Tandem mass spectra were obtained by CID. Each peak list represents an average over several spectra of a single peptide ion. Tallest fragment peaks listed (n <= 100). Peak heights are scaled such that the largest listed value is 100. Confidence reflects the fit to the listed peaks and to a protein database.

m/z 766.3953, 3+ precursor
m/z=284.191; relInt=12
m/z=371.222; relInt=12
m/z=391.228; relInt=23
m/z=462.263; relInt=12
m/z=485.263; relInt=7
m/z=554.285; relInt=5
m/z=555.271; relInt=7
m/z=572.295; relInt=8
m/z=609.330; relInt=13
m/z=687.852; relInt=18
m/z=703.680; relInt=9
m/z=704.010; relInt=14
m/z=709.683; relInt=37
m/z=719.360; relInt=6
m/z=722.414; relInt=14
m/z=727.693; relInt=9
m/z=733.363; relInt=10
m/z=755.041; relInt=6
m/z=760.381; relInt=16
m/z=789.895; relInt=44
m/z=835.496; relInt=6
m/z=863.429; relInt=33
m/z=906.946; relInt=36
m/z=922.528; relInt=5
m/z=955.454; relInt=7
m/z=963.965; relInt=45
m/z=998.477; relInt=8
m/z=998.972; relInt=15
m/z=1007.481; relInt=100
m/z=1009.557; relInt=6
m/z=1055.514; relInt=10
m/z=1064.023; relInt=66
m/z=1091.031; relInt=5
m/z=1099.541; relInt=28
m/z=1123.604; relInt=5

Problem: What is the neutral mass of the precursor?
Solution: 2296.164 Da, from (m/z − 1.00728) × 3.

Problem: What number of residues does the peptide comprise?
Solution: 22 residues.

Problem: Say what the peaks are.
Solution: {"284.191": "b3", "371.222": "b4", "391.228": "y3", "462.263": "y4", "485.263": "b5", "554.285": "b6-H2O", "555.271": "b6-NH3", "572.295": "b6", "609.330": "y5", "687.852": "y13++", "709.683": "y20+++", "719.360": "b7", "722.414": "y6", "733.363": "y21+++", "760.381": "parent-H2O+++", "789.895": "y15++", "835.496": "y7", "863.429": "y16++", "906.946": "y17++", "922.528": "y8", "955.454": "y18-NH3++", "963.965": "y18++", "998.477": "y19-H2O++", "998.972": "y19-NH3++", "1007.481": "y19++", "1009.557": "y9", "1055.514": "y20-NH3++", "1064.023": "y20++", "1091.031": "y21-NH3++", "1099.541": "y21++", "1123.604": "y10"}

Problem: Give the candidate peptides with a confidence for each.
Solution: VALSNSFGFGGHNSSILFAPFK [high, 99%]